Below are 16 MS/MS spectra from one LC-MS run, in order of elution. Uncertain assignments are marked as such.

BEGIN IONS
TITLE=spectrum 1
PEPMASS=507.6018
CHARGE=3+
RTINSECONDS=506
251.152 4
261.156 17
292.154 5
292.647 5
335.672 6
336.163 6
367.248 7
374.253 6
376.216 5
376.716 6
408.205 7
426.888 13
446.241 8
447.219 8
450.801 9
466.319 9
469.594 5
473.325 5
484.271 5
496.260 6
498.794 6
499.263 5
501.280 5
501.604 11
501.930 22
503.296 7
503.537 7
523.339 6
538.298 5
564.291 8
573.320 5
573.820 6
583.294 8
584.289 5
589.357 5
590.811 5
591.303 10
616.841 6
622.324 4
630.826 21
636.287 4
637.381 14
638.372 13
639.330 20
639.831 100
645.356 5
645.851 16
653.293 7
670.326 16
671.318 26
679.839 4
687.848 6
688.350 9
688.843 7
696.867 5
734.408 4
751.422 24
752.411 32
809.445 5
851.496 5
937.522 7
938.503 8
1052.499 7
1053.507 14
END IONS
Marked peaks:
261.156  y2+
447.219  y4+
584.289  y5+
292.647  y5++
671.318  y6+
336.163  y6++
367.248  b3+
466.319  b4+
523.339  b5+
637.381  b6+
751.422  b7+
376.216  b7++
937.522  b9+
573.320  b11++
630.826  b12++
687.848  b13++
653.293  y6-H2O+
734.408  b7-NH3+
622.324  b12-NH3++
501.604  precursor-H2O+++
501.930  precursor-NH3+++
573.820  b11++ isotope
688.350  b13++ isotope
Sequence: RPLVGNNVSHAN[+0.9840]NK
Reliability: 95%
Competing matches: none close
Modifications: deamidation on N12 | Chemical formula: C63H105N23O21 | Precursor error: -1.3 ppm | Matched intensity: 36%

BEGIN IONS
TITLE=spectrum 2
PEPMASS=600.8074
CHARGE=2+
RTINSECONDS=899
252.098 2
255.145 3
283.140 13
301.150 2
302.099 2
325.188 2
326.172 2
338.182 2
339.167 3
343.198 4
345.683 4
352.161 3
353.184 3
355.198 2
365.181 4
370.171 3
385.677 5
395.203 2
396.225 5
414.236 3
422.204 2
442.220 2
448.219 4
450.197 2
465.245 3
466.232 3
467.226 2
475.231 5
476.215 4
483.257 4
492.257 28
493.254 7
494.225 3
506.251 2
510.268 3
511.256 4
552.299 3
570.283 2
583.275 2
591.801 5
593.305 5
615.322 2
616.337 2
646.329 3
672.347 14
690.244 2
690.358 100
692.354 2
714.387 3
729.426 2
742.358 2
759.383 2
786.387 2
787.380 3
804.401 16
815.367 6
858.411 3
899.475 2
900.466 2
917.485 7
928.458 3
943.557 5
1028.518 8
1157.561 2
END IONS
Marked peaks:
338.182  y2+
395.203  y3+
492.257  y4+
593.305  y5+
690.358  y6+
345.683  y6++
804.401  y7+
917.485  y8+
1028.518  y9+
511.256  b5+
475.231  y4-NH3+
672.347  y6-H2O+
786.387  y7-H2O+
787.380  y7-NH3+
899.475  y8-H2O+
900.466  y8-NH3+
506.251  y9-NH3++
494.225  b5-NH3+
483.257  a5+
591.801  precursor-H2O++
325.188  internal-LNP
326.172  internal-TQ[-17.0265]L
339.167  internal-Q[-17.0265]LN
353.184  internal-PTPG
Sequence: ATQ[-17.0265]LNPTPGYR
Reliability: 30%
Competing matches: ATQLN[-17.0265]PTPGYR (confidence 5%)

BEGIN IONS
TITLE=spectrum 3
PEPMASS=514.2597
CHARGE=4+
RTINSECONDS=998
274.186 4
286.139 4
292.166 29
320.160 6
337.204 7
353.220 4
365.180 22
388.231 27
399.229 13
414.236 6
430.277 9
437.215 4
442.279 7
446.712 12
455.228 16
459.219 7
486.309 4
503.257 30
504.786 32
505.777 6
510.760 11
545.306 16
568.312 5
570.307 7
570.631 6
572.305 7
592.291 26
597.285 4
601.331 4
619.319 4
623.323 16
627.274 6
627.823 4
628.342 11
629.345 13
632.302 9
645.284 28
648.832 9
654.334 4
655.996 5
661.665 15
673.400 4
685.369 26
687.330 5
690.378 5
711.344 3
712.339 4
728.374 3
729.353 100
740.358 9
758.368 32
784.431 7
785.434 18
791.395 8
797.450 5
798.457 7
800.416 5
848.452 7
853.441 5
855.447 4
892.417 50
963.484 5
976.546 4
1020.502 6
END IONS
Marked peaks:
274.186  y2+
388.231  y3+
503.257  y4+
632.302  y5+
729.353  y6+
365.180  y6++
892.417  y7+
446.712  y7++
1020.502  y8+
510.760  y8++
592.291  y9++
648.832  y10++
791.395  y13++
855.447  y14++
570.631  y14+++
623.323  y16+++
661.665  y17+++
645.284  b7+
758.368  b8+
711.344  y6-H2O+
455.228  b5-H2O+
627.274  b7-H2O+
740.358  b8-H2O+
853.441  b9-H2O+
654.334  b12-H2O++
286.139  internal-GDI
292.166  internal-YK
414.236  internal-KGDI
568.312  internal-IYKY
Sequence: ADSAKGDIIYKYPEN[+0.9840]NVR
Reliability: 95%
Competing matches: none close
Modifications: deamidation on N15 | Chemical formula: C90H140N24O31 | Precursor error: -0.9 ppm | Matched intensity: 64%

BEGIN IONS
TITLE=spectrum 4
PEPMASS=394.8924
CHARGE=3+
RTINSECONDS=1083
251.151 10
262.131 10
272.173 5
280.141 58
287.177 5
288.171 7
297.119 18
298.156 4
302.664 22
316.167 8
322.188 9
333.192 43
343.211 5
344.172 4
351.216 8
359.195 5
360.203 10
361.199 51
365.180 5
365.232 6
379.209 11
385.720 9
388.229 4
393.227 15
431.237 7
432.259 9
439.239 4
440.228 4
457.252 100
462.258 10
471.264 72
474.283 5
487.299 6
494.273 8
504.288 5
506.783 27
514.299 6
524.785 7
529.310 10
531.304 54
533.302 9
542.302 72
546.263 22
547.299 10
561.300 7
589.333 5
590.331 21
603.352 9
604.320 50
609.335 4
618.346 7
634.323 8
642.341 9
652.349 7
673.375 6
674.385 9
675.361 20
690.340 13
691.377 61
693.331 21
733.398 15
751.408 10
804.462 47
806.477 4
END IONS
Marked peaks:
333.192  y2+
432.259  y3+
590.331  y5+
691.377  y6+
804.462  y7+
471.264  y8++
506.783  y9++
542.302  y10++
379.209  b4+
751.408  b8+
316.167  y2-NH3+
462.258  y8-H2O++
361.199  b4-H2O+
474.283  b5-H2O+
288.171  b6-H2O++
733.398  b8-H2O+
351.216  a4+
251.151  internal-HI
280.141  internal-AAH
322.188  internal-AHI
359.195  internal-TGTV
393.227  internal-AAHI
Sequence: VAAHITGTVWK
Reliability: 99%
Competing matches: none close
Modifications: none | Chemical formula: C55H87N15O14 | Precursor error: -0.3 ppm | Matched intensity: 52%

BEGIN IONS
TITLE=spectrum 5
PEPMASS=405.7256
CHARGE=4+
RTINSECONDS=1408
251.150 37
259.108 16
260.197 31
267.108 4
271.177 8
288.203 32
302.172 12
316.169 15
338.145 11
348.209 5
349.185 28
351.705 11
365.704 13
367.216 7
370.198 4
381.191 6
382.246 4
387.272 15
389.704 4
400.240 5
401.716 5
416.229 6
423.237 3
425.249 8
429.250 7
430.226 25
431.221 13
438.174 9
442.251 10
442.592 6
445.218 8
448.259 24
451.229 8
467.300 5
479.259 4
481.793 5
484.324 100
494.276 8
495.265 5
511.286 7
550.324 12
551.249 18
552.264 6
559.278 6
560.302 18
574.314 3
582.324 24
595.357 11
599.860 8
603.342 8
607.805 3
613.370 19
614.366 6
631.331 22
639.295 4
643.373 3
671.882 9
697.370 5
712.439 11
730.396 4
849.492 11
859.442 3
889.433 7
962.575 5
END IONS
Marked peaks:
288.203  y2+
387.272  y3+
484.324  y4+
613.370  y5+
712.439  y6+
849.492  y7+
425.249  y7++
962.575  y8+
481.793  y8++
550.324  y9++
367.216  y9+++
599.860  y10++
400.240  y10+++
643.373  y11++
429.250  y11+++
671.882  y12++
448.259  y12+++
271.177  y2-NH3+
467.300  y4-NH3+
595.357  y5-H2O+
348.209  y6-NH3++
259.108  b2-H2O+
639.295  b6-H2O+
889.433  b8-H2O+
445.218  b8-H2O++
559.278  b10-H2O++
607.805  b11-H2O++
251.150  internal-HL
381.191  internal-GSVH
479.259  internal-LHVE
Sequence: EFGSVHLHVEPVIR via the M+1 peak
Reliability: 99%
Competing matches: none close
Modifications: none | Chemical formula: C74H115N21O20 | Matched intensity: 53%

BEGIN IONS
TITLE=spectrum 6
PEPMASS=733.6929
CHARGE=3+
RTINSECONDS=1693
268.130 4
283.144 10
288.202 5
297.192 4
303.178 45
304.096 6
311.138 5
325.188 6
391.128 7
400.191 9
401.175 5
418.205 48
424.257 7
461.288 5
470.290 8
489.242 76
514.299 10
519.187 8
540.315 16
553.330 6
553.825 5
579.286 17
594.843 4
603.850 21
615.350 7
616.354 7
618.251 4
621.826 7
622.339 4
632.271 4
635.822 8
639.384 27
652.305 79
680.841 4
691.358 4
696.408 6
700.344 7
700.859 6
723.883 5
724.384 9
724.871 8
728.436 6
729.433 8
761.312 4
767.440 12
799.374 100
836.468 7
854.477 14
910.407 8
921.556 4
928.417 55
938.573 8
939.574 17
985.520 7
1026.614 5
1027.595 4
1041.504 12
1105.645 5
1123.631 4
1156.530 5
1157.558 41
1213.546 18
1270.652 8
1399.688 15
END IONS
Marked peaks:
303.178  y3+
418.205  y4+
489.242  y5+
652.305  y6+
799.374  y7+
400.191  y7++
928.417  y8+
1041.504  y9+
1156.530  y10+
1213.546  y11+
540.315  b6+
639.384  b7+
696.408  b8+
767.440  b9+
854.477  b10+
985.520  b11+
1157.558  b13+
579.286  b13++
1270.652  b14+
635.822  b14++
1399.688  b15+
700.344  b15++
401.175  y4-NH3+
910.407  y8-H2O+
836.468  b10-H2O+
283.144  internal-FY-CO
304.096  internal-MGD
311.138  internal-FY
325.188  internal-GGPI
391.128  internal-SMGD
Sequence: SKGGPIVGASMGDLEFYAN[+0.9840]GAR via the M+1 peak
Reliability: 90%
Competing matches: none close
Modifications: deamidation on N19 | Chemical formula: C95H148N26O32S | Matched intensity: 75%

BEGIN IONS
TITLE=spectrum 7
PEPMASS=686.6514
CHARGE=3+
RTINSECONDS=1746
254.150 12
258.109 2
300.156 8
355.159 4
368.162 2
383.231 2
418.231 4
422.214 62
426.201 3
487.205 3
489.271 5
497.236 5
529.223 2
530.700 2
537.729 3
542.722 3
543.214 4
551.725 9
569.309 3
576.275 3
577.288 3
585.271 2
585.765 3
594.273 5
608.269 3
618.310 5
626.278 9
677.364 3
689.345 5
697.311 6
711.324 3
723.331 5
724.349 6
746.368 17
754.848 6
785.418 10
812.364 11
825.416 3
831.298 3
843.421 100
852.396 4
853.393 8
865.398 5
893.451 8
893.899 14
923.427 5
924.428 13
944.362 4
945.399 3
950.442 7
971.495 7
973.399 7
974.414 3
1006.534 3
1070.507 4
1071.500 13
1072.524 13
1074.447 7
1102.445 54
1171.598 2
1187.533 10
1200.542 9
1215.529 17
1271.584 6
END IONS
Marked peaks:
418.231  y4+
489.271  y5+
618.310  y6+
689.345  y7+
746.368  y8+
843.421  y9+
422.214  y9++
754.848  y14++
812.364  y15++
893.899  y16++
950.442  y17++
1102.445  b9+
1215.529  b10+
825.416  y9-H2O+
254.150  b3-H2O+
1074.447  a9+
1187.533  a10+
258.109  internal-GAE
355.159  internal-PGAE
426.201  internal-PGAEA
497.236  internal-PGAEAA
Sequence: GTLYDSWQEIPGAEAAEAK with a sodium ion in place of a proton (+21.982 Da) (unlocalised)
Reliability: 90%
Competing matches: none close

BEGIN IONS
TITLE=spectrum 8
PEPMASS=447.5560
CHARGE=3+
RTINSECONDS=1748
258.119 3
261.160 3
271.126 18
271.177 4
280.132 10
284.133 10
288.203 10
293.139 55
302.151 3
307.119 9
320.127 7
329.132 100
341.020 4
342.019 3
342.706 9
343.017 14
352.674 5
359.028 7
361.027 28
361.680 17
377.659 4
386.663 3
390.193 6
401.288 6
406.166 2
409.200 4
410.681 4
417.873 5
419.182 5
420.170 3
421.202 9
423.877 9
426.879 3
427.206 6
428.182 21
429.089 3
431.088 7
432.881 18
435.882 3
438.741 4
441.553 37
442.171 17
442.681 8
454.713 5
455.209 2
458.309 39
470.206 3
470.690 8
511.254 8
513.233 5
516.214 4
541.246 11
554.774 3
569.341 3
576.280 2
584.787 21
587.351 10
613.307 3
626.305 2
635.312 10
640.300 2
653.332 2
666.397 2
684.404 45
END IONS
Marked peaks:
288.203  y2+
401.288  y3+
458.309  y4+
587.351  y5+
684.404  y6+
342.706  y6++
454.713  y8++
511.254  y9++
584.787  y10++
390.193  y10+++
635.312  y11++
423.877  y11+++
271.177  y2-NH3+
569.341  y5-H2O+
666.397  y6-H2O+
410.681  y7-NH3++
576.280  y10-NH3++
626.305  y11-H2O++
302.151  b3-H2O+
441.553  precursor-H2O+++
Sequence: ATFIADPEGIIR with a calcium ion in place of two protons (+37.947 Da); the site is not settled
Reliability: 90%
Competing matches: none close

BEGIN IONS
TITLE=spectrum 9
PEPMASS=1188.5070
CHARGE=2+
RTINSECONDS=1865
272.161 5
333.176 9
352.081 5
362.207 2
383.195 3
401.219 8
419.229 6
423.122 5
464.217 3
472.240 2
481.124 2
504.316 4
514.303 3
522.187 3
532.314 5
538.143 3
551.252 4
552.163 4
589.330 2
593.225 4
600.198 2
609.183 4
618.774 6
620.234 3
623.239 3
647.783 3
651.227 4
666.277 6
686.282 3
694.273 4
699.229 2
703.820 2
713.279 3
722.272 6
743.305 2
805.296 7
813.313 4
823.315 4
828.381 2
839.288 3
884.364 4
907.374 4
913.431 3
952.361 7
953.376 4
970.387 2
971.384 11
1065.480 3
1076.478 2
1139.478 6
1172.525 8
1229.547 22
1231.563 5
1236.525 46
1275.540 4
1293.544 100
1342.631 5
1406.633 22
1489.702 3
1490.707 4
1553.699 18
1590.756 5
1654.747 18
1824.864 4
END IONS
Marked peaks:
333.176  y3+
464.217  y4+
551.252  y5+
666.277  y6+
813.313  y7+
971.384  y9+
1139.478  y11+
1236.525  y12+
618.774  y12++
1293.544  y13+
1406.633  y14+
703.820  y14++
1553.699  y15+
1654.747  y16+
1824.864  y18+
352.081  b3+
423.122  b4+
552.163  b5+
609.183  b6+
722.272  b7+
823.315  b8+
970.387  b9+
953.376  y9-H2O+
1172.525  y12-CH4SO+
1229.547  y13-CH4SO+
1275.540  y13-H2O+
1342.631  y14-CH4SO+
1489.702  y15-CH4SO+
1590.756  y16-CH4SO+
805.296  b8-H2O+
694.273  a7+
272.161  internal-GLT
362.207  internal-LTF
419.229  internal-GLTF
481.124  internal-C[+47.9847]EAE
1490.707  y15-CH4SO+ isotope
Sequence: AC[+47.9847]EAEGLTFIGPPASAM[+15.9949]DSMGEK
Reliability: 85%
Competing matches: none close
Modifications: trioxidation on C2 and oxidation on M17 | Chemical formula: C97H154N24O39S3 | Precursor error: +1.1 ppm | Matched intensity: 80%

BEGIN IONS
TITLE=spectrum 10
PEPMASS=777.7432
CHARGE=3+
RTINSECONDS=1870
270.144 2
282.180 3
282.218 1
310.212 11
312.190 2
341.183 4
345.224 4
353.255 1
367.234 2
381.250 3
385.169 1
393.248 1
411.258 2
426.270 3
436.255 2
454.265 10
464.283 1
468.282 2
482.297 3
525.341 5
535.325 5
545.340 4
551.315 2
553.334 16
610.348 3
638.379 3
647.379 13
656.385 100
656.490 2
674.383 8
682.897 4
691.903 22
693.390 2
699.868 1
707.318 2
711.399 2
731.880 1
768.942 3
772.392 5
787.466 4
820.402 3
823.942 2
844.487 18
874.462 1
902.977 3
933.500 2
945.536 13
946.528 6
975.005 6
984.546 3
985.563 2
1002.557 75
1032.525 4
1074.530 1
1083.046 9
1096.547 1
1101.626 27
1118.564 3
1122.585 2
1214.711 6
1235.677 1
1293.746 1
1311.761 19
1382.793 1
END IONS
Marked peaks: none made
Sequence: unknown

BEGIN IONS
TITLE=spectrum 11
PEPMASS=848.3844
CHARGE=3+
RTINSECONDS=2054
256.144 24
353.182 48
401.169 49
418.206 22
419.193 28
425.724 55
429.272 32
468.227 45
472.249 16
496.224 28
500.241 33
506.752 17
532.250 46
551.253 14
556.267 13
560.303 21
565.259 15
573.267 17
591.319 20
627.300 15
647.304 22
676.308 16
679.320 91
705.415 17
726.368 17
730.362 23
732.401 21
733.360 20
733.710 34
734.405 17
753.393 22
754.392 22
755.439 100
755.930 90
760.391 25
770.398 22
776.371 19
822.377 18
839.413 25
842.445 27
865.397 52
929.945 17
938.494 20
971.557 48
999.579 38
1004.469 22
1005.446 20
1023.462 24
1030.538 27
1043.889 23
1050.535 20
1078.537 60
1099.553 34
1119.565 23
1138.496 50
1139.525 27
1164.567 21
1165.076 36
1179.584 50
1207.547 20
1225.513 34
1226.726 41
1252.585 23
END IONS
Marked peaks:
418.206  y3+
532.250  y4+
679.320  y5+
865.397  y6+
1023.462  y8+
1138.496  y9+
401.169  b4+
500.241  b5+
647.304  b6+
760.391  b7+
1004.469  b9+
Sequence: VGDEVFIEDLNSSN[+0.9840]GTWFNNER
Reliability: 90%
Competing matches: none close
Modifications: deamidation on N14 | Chemical formula: C110H159N29O41 | Precursor error: +2.6 ppm | Matched intensity: 23%

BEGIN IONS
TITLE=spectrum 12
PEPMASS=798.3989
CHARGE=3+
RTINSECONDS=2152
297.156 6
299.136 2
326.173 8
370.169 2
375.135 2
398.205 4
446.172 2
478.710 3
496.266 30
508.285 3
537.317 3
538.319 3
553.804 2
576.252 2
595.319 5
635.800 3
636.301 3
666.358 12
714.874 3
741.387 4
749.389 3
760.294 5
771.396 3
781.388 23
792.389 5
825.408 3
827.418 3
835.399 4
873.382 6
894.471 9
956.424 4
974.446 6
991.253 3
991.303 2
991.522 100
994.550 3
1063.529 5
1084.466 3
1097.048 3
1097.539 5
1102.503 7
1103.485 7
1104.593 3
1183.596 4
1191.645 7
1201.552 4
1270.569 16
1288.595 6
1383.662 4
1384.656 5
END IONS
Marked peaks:
508.285  y4+
595.319  y5+
666.358  y6+
781.388  y7+
894.471  y8+
991.522  y9+
496.266  y9++
1191.645  y11+
375.135  b4+
446.172  b5+
760.294  b8+
873.382  b9+
1201.552  b12+
1288.595  b13+
956.424  b10-H2O+
1084.466  b11-H2O+
1270.569  b13-H2O+
1383.662  b14-H2O+
1384.656  b14-NH3+
792.389  precursor-NH3+++
326.173  internal-PLD
Sequence: GEGMAGEQLTQVSIPLDASSVFR via the M+1 peak
Reliability: 99%
Competing matches: none close
Modifications: none | Chemical formula: C102H166N28O36S | Matched intensity: 71%

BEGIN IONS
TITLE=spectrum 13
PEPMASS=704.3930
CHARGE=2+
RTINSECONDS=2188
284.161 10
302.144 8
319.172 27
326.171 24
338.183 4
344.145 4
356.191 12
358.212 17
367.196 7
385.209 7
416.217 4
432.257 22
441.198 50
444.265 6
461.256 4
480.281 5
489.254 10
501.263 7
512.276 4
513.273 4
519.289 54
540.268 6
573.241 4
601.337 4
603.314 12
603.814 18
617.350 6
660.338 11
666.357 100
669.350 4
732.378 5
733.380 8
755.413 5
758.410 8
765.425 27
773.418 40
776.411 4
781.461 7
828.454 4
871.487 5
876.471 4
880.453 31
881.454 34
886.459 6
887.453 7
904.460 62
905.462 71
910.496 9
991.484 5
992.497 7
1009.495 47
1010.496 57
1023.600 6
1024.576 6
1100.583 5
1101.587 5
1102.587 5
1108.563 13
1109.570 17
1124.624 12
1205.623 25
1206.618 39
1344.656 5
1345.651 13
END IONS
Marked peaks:
356.191  y3+
781.461  y7+
910.496  y8+
1023.600  y9+
1124.624  y10+
284.161  b3+
385.209  b4+
338.183  y3-H2O+
367.196  b4-H2O+
480.281  b5-H2O+
Sequence: SPVTLEAQIIHSL
Reliability: 70%
Competing matches: none close

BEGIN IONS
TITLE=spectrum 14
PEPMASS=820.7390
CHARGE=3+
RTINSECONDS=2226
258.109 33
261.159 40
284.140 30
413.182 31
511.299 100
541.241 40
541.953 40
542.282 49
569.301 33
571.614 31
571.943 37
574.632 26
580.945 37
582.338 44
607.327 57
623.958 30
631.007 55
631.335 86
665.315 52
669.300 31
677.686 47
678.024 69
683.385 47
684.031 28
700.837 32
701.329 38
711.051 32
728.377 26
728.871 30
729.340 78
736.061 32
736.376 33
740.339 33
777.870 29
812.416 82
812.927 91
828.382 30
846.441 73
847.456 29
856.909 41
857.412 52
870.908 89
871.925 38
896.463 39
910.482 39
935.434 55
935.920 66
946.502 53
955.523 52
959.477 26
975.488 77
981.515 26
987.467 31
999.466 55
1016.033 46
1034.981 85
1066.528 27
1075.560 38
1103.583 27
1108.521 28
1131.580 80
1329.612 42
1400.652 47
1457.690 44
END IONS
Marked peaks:
1131.580  y10+
975.488  y18++
959.477  b9+
1329.612  b13+
665.315  b13++
1400.652  b14+
700.837  b14++
1457.690  b15+
729.340  b15++
777.870  b16++
870.908  b17++
935.434  b18++
999.466  b19++
1034.981  b20++
1108.521  b21++
413.182  internal-PWE
541.241  internal-PWEQ
Sequence: IEGNPDHPVNQGAAGPWEQAFLL
Reliability: 99%
Competing matches: none close
Modifications: none | Chemical formula: C111H162N30O34 | Precursor error: +3.3 ppm | Matched intensity: 30%

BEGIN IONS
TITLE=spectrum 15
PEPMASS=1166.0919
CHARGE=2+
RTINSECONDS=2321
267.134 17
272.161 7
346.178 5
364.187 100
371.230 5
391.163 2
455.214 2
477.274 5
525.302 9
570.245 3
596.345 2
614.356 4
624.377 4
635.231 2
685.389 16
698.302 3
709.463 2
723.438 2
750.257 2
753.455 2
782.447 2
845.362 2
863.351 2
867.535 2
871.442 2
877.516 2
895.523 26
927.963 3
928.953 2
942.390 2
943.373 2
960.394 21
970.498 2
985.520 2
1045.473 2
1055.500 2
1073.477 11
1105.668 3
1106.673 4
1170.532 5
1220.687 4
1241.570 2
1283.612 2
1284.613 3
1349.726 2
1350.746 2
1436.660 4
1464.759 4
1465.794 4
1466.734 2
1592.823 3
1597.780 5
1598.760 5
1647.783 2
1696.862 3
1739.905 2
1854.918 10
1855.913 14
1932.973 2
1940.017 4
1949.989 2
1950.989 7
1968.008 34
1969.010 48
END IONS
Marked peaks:
267.134  y2+
364.187  y3+
477.274  y4+
1436.660  y12+
272.161  b3+
371.230  b4+
614.356  b6+
685.389  b7+
782.447  b8+
895.523  b9+
1105.668  b11+
1220.687  b12+
1349.726  b13+
1464.759  b14+
1592.823  b15+
1739.905  b16+
1854.918  b17+
927.963  b17++
1968.008  b18+
346.178  y3-H2O+
596.345  b6-H2O+
877.516  b9-H2O+
1949.989  b18-H2O+
1950.989  b18-NH3+
867.535  a9+
1940.017  a18+
391.163  internal-DQF
455.214  internal-PLDE
570.245  internal-PLDED
698.302  internal-PLDEDQ
1106.673  b11+ isotope
1855.913  b17+ isotope
1969.010  b18+ isotope
Sequence: TAVVKDAPLPLDEDQFDIPTF
Reliability: 99%
Competing matches: none close
Modifications: none | Chemical formula: C107H163N23O35 | Precursor error: +0.5 ppm | Matched intensity: 76%

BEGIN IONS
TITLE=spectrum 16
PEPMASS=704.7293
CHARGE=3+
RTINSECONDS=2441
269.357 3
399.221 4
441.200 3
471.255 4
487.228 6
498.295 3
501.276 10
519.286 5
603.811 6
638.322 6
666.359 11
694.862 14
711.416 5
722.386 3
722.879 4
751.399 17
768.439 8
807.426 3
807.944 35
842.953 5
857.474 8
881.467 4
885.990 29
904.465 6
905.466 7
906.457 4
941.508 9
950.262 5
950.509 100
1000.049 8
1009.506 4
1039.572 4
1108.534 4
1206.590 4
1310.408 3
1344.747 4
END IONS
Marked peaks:
501.276  y4+
711.416  y6+
768.439  y7+
1039.572  y10+
638.322  y12++
694.862  y13++
751.399  y14++
807.944  y15++
857.474  y16++
885.990  y17++
950.509  y18++
1000.049  y19++
399.221  b4+
498.295  b5+
1344.747  b13+
941.508  y18-H2O++
Sequence: LVEGVILLVDAAEGPLPQTR plus a sodium ion in place of a proton (+21.982 Da), site not determined
Reliability: 90%
Competing matches: none close

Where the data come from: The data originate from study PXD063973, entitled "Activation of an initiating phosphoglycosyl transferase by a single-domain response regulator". Species of origin: Myxococcus xanthus DK 1622. Proteins were cut into peptides with trypsin. Instrument: Orbitrap Exploris 480; fragmentation: HCD.